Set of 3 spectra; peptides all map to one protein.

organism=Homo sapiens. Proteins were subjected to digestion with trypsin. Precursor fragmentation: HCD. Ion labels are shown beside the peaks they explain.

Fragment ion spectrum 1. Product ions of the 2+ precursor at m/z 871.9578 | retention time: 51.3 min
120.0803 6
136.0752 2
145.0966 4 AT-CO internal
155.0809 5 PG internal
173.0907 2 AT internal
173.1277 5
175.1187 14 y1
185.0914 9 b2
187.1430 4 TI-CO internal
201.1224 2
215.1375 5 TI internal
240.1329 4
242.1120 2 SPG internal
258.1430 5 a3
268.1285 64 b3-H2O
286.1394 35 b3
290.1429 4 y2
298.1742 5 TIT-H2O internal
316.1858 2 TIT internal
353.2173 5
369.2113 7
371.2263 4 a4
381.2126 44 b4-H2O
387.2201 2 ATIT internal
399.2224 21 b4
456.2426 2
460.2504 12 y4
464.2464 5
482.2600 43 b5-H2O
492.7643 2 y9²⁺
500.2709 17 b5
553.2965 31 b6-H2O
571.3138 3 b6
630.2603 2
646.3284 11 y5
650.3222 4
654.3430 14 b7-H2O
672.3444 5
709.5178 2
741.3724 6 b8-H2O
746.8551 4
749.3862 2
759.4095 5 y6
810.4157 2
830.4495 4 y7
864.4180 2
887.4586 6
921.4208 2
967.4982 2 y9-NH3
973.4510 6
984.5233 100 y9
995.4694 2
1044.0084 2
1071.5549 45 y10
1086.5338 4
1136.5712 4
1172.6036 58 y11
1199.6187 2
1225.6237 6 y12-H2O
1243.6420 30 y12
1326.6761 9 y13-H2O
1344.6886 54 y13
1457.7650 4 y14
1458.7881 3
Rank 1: (+42.01)-AATITATSPGALWGLDR (firm, 99%)

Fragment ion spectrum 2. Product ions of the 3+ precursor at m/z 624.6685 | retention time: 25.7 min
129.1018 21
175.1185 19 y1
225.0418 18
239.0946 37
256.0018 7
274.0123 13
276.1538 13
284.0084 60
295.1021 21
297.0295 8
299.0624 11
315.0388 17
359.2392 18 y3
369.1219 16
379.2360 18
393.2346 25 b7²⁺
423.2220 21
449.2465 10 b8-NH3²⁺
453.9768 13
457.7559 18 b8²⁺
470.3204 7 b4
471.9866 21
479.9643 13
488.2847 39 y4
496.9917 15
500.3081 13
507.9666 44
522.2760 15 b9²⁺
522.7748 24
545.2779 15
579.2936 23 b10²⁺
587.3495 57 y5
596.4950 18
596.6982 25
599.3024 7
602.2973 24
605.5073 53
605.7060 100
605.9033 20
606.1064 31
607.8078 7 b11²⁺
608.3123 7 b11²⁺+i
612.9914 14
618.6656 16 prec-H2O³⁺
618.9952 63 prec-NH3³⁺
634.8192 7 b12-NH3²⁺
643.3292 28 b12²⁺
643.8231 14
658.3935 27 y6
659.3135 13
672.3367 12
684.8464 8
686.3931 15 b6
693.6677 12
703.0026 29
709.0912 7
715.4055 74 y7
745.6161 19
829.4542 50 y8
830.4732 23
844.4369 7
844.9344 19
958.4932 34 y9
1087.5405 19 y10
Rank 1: RKGKSEVEENGAVEIAR (firm, 99%)

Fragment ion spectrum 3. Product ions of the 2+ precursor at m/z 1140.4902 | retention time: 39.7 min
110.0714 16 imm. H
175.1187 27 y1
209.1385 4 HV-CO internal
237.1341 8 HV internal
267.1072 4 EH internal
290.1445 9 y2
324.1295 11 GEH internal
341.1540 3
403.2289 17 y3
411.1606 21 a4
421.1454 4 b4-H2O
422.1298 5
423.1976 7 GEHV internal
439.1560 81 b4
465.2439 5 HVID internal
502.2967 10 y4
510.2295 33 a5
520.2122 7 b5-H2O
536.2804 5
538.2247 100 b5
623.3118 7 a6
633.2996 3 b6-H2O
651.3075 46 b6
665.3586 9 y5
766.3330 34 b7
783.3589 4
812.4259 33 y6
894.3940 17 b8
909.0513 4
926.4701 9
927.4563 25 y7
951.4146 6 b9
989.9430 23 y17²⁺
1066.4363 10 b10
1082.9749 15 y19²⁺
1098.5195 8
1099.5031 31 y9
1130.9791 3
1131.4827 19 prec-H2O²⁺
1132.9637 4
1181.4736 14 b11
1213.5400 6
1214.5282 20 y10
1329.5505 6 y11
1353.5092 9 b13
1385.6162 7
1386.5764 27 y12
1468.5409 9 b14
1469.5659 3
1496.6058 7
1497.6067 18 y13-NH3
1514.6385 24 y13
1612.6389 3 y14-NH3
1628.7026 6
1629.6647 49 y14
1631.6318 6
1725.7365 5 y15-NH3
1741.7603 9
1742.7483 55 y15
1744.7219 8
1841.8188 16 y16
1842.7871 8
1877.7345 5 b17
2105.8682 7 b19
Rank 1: DGEHVIDQGDDGDN(+0.98)FYVIDR (firm, 99%)

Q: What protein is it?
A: cAMP-dependent protein kinase type II-beta regulatory subunit (PRKAR2B, P31323).

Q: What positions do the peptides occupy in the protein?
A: DGEHVIDQGDDGDNFYVIDR (177-196), AATITATSPGALWGLDR (233-249), RKGKSEVEENGAVEIAR (327-343).

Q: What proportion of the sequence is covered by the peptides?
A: Of 418 residues, they cover 54 (13%).